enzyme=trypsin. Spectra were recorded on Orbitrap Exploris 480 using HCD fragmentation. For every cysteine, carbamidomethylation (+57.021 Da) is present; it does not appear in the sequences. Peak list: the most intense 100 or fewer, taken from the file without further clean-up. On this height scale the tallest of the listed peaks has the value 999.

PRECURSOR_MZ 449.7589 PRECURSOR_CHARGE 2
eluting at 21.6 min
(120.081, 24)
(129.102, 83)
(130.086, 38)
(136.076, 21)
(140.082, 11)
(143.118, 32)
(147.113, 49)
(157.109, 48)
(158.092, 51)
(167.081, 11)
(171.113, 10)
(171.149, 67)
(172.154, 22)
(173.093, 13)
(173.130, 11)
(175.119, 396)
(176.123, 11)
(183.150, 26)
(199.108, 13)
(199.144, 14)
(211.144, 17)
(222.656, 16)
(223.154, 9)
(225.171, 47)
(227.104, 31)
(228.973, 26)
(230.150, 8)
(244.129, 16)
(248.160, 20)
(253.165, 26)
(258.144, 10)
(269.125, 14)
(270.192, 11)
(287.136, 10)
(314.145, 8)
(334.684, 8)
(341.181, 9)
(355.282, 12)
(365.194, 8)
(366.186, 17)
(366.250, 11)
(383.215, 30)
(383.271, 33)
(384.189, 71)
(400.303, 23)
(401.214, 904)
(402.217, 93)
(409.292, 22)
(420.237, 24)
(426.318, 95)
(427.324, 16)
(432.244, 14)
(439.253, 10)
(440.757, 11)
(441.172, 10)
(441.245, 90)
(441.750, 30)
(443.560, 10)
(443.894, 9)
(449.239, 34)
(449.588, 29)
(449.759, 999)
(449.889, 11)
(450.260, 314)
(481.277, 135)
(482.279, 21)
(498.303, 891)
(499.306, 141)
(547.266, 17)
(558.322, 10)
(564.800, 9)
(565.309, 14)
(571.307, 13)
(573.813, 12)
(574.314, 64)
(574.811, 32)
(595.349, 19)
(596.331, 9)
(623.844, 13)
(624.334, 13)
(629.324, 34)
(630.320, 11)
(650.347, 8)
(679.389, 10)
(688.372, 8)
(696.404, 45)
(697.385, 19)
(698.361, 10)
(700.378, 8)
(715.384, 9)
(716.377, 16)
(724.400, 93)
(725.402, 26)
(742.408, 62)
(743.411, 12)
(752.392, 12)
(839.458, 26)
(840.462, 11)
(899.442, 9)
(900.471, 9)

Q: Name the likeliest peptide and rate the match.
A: RLLDPER (confidence 99%)

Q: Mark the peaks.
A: y1 at 175.119, y3 at 401.214, y5 at 629.324, y6 at 742.408, b2 at 270.192, b4 at 498.303, b5 at 595.349, b6 at 724.400, y1-H2O at 157.109, y1-NH3 at 158.092, y2-NH3 at 287.136, y3-NH3 at 384.189, b2-NH3 at 253.165, b3-NH3 at 366.250, b4-NH3 at 481.277, a3 at 355.282, a6 at 696.404, precursor-H2O(2+) at 440.757, precursor-NH3(2+) at 441.245, precursor(2+) at 449.759, internal PE-CO at 199.108, internal PE at 227.104, internal LLDP at 439.253, y1 iso1 at 176.123, y3 iso1 at 402.217, precursor-NH3(2+) iso1 at 441.750, precursor(2+) iso1 at 450.260, b4-NH3 iso1 at 482.279, b4 iso1 at 499.306, b6 iso1 at 725.402, y6 iso1 at 743.411

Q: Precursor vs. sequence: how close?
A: The expected m/z is 449.7589, making the error 0.0 ppm.

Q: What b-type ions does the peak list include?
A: b2, b4, b5 and b6.